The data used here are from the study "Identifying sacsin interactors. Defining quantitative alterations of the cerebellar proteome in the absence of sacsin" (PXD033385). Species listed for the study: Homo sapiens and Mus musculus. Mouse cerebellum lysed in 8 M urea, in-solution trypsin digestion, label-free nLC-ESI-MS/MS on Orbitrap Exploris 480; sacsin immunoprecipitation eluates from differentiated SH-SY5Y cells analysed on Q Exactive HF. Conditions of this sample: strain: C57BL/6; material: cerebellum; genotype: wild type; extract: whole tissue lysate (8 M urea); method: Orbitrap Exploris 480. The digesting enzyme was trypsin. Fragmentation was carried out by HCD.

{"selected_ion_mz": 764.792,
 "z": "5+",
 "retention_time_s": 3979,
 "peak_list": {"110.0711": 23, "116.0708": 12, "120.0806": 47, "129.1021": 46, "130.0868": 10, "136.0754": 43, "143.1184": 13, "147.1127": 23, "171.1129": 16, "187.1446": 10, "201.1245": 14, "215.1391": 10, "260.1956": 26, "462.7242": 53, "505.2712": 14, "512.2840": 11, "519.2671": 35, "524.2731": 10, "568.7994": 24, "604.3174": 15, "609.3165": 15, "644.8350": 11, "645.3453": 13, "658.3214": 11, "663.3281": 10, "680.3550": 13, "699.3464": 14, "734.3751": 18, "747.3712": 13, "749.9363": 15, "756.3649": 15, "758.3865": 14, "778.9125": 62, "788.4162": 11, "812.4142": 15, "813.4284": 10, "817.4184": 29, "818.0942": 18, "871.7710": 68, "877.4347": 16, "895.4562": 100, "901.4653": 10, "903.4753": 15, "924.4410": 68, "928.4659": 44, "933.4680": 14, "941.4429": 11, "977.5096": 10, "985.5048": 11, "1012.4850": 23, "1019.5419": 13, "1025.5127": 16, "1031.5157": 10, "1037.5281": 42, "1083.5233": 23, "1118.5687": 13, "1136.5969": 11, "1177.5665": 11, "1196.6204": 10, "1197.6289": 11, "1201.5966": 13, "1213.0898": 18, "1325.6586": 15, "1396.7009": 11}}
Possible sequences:
  KHEAIETDIVAYSGRVQAVDAVAAELAAEHYHDIK	secure
Share of listed intensity explained: 64%
Backbone bonds with an ion: 17 of 34
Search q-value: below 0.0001
Organism: Mus musculus
Interpreted peaks: 147.1127 (y1), 260.1956 (y2), 512.2840 (y4), 812.4142 (y6), 941.4429 (y7), 1012.4850 (y8), 1083.5233 (y9), 1196.6204 (y10), 1325.6586 (y11), 663.3281 (y11^2+), 1396.7009 (y12), 734.3751 (y13^2+), 788.4162 (y22^3+), 817.4184 (y23^3+), 871.7710 (y24^3+), 895.4562 (y25^3+), 928.4659 (y26^3+), 924.4410 (b8), 462.7242 (b8^2+), 1037.5281 (b9), 519.2671 (b9^2+), 1136.5969 (b10), 568.7994 (b10^2+), 604.3174 (b11^2+), 129.1021 (y1-H2O), 130.0868 (y1-NH3), 658.3214 (y5-NH3), 1118.5687 (b10-H2O), 143.1184 (int VA-CO), 171.1129 (int VA), 110.0711 (H immonium), 136.0754 (Y immonium), 1197.6289 (y10 M+1)